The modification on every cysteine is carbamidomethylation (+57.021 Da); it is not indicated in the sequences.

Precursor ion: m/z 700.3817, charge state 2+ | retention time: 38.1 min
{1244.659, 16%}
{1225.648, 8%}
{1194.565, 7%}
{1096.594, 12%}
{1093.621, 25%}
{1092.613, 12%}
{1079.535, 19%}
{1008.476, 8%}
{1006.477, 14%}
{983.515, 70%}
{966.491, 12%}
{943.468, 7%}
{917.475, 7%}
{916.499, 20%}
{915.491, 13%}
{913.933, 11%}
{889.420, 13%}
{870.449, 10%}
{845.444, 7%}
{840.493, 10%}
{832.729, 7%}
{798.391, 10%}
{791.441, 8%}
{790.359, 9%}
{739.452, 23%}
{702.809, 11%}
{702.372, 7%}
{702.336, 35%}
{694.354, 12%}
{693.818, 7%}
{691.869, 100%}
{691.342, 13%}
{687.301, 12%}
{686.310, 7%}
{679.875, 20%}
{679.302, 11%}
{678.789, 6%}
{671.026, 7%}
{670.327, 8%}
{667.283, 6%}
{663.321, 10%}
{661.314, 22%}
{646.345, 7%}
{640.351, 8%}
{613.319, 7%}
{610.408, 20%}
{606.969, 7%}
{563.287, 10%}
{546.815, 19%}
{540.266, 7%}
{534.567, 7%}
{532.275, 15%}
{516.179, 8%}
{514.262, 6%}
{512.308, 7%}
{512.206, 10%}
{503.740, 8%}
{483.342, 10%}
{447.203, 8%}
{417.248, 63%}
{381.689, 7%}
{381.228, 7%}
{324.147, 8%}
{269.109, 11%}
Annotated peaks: 381.228 is b3-NH3 | 417.248 is y3 | 514.262 is y4-H2O | 532.275 is y4 | 610.408 is b5 | 613.319 is b10 2+ | 661.314 is y5 | 691.869 is precursor-NH3 2+ | 739.452 is b6 | 790.359 is y6 | 889.420 is y7 | 966.491 is b8-NH3 | 983.515 is b8 | 1096.594 is b9 | 1225.648 is b10
Putative peptide: RLQLVEEDLER - 0.50; else RIQLVEEDLER - 0.50
These differ only by I and L, which have the same mass.

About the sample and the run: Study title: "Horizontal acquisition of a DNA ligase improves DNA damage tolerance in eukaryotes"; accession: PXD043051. Origin (species): Adineta vaga. Conditions of this sample: material: whole animal soluble protein extract. The proteins were cleaved with trypsin. The spectra were recorded on timsTOF Pro.